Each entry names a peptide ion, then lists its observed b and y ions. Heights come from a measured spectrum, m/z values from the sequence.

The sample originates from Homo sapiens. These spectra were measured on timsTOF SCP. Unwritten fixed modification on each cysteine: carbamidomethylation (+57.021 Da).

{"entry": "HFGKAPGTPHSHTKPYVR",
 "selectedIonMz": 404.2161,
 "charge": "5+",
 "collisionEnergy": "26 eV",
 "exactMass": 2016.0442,
 "msms": [[235.6292, 97, "b4^2"], [267.6554, 62, "y4^2"], [274.1874, 72, "y2"], [285.1346, 58, "b2"], [342.1561, 43, "b3"], [437.2507, 74, "y3"], [470.2510, 54, "b4"], [534.3035, 100, "y4"], [541.2881, 7, "b5"], [559.2805, 38, "b11^2"], [562.8016, 66, "y9^2"], [611.3280, 37, "y10^2"], [662.3984, 54, "y5"], [690.3625, 52, "y12^2"], [763.4461, 54, "y6"], [940.4999, 22, "y17^2"], [987.5370, 41, "y8"]]}

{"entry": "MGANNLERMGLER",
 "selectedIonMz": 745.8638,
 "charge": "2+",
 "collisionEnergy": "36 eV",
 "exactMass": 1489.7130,
 "msms": [[260.1064, 60, "b3"], [304.1616, 52, "y2"], [374.1493, 66, "b4"], [474.2671, 82, "y4"], [488.1922, 100, "b5"], [605.3076, 55, "y5"]]}

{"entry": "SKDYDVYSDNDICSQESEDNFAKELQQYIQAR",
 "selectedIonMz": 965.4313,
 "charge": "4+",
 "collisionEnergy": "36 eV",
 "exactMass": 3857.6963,
 "msms": [[374.2146, 63, "y3"], [494.2245, 70, "b4"], [609.2515, 33, "b5"], [650.3621, 21, "y5"], [651.7596, 77, "b11^2"], [674.3726, 74, "y11^2"], [708.3017, 66, "b12^2"], [708.3199, 98, "b6"], [778.4206, 26, "y6"], [788.3170, 77, "b13^2"], [862.4418, 63, "y14^2"], [871.3832, 62, "b7"], [895.8623, 62, "b15^2"], [906.4792, 35, "y7"], [926.9630, 100, "y15^2"], [958.4153, 26, "b8"], [1003.8997, 43, "b17^2"], [1035.0004, 67, "y17^2"], [1222.5610, 55, "y20^2"]]}

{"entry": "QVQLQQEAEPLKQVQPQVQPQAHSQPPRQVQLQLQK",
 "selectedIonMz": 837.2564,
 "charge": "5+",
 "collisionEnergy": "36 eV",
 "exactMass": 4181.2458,
 "msms": [[228.1343, 33, "b2"], [275.1714, 77, "y2"], [356.1928, 100, "b3"], [388.2554, 42, "y3"], [469.2769, 47, "b4"], [597.3355, 41, "b5"], [667.8988, 43, "y11^2"], [696.8777, 56, "b12^2"], [757.4567, 8, "y6"], [775.4441, 39, "y13^2"], [843.9736, 19, "y14^2"], [854.4366, 24, "b7"], [879.4921, 41, "y15^2"], [925.4738, 16, "b8"], [992.0478, 61, "y17^2"], [1100.5897, 45, "b19^2"]]}

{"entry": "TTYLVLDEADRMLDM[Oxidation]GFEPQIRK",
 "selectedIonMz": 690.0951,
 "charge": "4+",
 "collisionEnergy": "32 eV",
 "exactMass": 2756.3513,
 "msms": [[303.2139, 24, "y2"], [321.2083, 45, "y5^2"], [366.1660, 54, "b3"], [416.2980, 10, "y3"], [561.2922, 49, "y9^2"], [578.3184, 36, "b5"], [618.8057, 64, "y10^2"], [641.4093, 100, "y5"], [675.3477, 61, "y11^2"], [761.3845, 87, "b13^2"], [770.4519, 8, "y6"], [818.9185, 62, "y13^2"], [976.4719, 28, "y16^2"], [1006.5092, 46, "b9"], [1033.9854, 58, "y17^2"]]}

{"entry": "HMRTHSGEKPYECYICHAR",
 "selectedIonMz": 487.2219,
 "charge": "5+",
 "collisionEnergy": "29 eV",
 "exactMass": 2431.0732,
 "msms": [[246.1561, 13, "y2"], [328.6685, 26, "y5^2"], [332.1608, 24, "b5^2"], [375.6768, 21, "b6^2"], [383.2150, 28, "y3"], [404.1876, 54, "b7^2"], [410.2001, 9, "y6^2"], [425.2078, 14, "b3"], [468.7089, 17, "b8^2"], [526.2555, 36, "b4"], [532.7563, 39, "b9^2"], [543.2456, 100, "y4"], [656.3297, 9, "y5"], [684.7948, 7, "y10^2"], [750.3464, 18, "b6"], [819.3930, 3, "y6"], [936.4105, 18, "b8"], [1108.4663, 16, "y8"]]}

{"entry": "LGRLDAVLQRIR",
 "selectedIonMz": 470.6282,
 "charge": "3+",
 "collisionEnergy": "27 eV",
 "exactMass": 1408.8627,
 "msms": [[288.2030, 100, "y2"], [428.2798, 57, "y7^2"], [542.3353, 45, "y9^2"], [555.3250, 57, "b5"], [561.8408, 62, "b10^2"], [572.3627, 59, "y4"], [618.3828, 47, "b11^2"], [626.3621, 37, "b6"], [685.4468, 16, "y5"], [725.4305, 18, "b7"], [838.5145, 38, "b8"]]}

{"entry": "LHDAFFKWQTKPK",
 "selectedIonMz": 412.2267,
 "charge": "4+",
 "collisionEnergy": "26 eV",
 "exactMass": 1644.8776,
 "msms": [[244.1656, 86, "y2"], [251.1503, 52, "b2"], [366.1772, 100, "b3"], [366.1792, 98, "b6^2"], [437.2143, 52, "b4"], [473.3082, 9, "y4"], [601.3668, 57, "y5"], [698.3746, 57, "y11^2"], [731.3511, 21, "b6"], [787.4461, 28, "y6"], [915.5411, 59, "y7"]]}